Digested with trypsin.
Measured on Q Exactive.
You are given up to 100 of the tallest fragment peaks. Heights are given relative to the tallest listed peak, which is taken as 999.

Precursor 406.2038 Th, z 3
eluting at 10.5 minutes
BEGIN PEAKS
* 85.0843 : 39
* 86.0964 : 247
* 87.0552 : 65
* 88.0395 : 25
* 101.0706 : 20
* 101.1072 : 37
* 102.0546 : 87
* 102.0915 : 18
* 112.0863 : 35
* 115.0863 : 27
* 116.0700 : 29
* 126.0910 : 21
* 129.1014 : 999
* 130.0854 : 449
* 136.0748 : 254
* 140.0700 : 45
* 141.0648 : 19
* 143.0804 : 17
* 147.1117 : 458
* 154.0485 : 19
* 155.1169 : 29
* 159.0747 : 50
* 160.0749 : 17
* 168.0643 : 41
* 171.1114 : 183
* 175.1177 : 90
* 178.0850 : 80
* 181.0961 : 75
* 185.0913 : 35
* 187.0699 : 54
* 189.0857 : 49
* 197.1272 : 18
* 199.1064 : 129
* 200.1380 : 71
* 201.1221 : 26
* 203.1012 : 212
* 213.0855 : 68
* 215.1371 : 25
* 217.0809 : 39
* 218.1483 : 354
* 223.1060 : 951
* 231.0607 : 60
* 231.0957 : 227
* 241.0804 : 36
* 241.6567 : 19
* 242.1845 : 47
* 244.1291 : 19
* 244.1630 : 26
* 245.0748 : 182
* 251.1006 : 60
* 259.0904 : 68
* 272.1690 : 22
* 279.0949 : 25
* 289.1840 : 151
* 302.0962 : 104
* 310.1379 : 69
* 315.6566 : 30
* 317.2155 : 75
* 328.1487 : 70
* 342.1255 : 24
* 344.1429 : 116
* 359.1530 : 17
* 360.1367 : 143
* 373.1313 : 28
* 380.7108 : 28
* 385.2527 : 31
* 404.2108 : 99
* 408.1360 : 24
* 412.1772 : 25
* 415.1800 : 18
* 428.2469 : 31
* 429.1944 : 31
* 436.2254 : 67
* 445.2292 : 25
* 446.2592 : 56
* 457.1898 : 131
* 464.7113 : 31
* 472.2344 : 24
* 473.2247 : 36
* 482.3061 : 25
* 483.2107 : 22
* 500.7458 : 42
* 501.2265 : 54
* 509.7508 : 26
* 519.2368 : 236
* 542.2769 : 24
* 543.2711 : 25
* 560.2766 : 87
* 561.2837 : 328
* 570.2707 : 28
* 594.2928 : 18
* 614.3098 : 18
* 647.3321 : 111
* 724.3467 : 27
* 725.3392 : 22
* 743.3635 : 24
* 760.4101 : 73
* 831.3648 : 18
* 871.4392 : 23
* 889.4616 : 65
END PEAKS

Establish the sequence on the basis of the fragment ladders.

For the precursor at m/z 406.2038 in charge state 3+, the neutral mass is 1215.590 Da.

Stepping through the y ions from the C-terminus, beginning from water plus a proton (19.018):
y1 147.1117: +128.0939 = K
y2 218.1483: +71.0366 = A
y3 289.1840: +71.0357 = A
y4 404.2108: +115.0268 = D
y5 519.2368: +115.0260 = D
y6 647.3321: +128.0953 = K
y7 760.4101: +113.0780 = L/I
y8 889.4616: +129.0515 = E
From the last y ion to the intact peptide (MH+): 327.14 = a gap, not read here

b ions, from the N-terminus, starting at a proton (1.007):
b2 199.1064: +198.0991 = maybe P + T; order not shown
b3 328.1487: +129.0423 = E
b4 457.1898: +129.0411 = E
b5 570.2707: +113.0809 = L/I

Partial sequence: [198.0991 Da]EELKDDAAK. Mass does not tell L from I, so L stands for either.

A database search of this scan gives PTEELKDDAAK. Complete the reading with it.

- PT: calculated 198.100, observed 198.0991
The peptide's calculated mass is 1215.598 Da.

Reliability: 99%
Assigned peaks:
immonium L/I	86.0964
immonium D	88.0395
immonium K	101.1072
immonium E	102.0546
y1-H2O	129.1014
y1-NH3	130.0854
y1	147.1117
a2	171.1114
b2-H2O	181.0961
b2	199.1064
y2-H2O	200.1380
y2-NH3	201.1221
y2	218.1483
y3	289.1840
DDA internal	302.0962
b3-H2O	310.1379
y6-NH3++	315.6566
b3	328.1487
TEE-H2O internal	342.1255
KDD internal	359.1530
TEE internal	360.1367
DDAA internal	373.1313
y7++	380.7108
y4	404.2108
a4	429.1944
y8-H2O++	436.2254
y8++	445.2292
b4	457.1898
b8++	464.7113
LKDD internal	472.2344
y9-H2O++	500.7458
y5-H2O	501.2265
y9++	509.7508
y5	519.2368
a5	542.2769
y10++	560.2766
b5	570.2707
y6	647.3321
y7	760.4101
y8-H2O	871.4392
y8	889.4616